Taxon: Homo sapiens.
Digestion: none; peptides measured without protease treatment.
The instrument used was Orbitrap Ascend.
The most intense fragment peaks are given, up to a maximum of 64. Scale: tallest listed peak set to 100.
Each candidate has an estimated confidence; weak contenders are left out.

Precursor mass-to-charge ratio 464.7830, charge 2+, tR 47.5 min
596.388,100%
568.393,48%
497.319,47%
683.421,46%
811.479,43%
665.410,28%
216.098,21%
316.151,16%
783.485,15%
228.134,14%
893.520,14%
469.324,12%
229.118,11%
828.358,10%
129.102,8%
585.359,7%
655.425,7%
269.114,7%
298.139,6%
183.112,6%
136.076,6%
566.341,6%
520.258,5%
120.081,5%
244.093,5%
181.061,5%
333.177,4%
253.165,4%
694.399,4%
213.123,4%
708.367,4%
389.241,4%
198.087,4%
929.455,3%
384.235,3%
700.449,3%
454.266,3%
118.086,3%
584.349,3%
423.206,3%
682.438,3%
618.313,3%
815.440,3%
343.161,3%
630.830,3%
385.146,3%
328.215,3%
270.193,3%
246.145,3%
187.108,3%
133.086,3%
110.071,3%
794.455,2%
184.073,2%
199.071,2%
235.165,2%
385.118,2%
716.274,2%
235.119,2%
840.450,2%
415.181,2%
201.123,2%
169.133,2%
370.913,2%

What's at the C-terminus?
Valine (V)

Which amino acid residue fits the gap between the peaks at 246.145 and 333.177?
Gap 87.032: serine (S), residue mass 87.032.

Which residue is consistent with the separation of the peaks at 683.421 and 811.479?
The spacing comes out at 128.058. That corresponds to glutamine (Q), residue mass 128.059.

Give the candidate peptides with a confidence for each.
* IRGGIVSQV (confident)

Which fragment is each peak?
118.09 = y1, 187.11 = internal-VS, 198.09 = internal-SQ-H2O, 216.10 = internal-SQ, 228.13 = y2-H2O, 229.12 = y2-NH3, 246.15 = y2, 253.17 = b2-NH3, 270.19 = b2, 316.15 = y3-NH3, 333.18 = y3, 384.24 = b4, 469.32 = a5, 497.32 = b5, 568.39 = a6, 596.39 = b6, 655.43 = a7, 665.41 = b7-H2O, 683.42 = b7, 783.49 = a8, 794.46 = b8-NH3, 811.48 = b8

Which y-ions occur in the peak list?
y1, y2 and y3.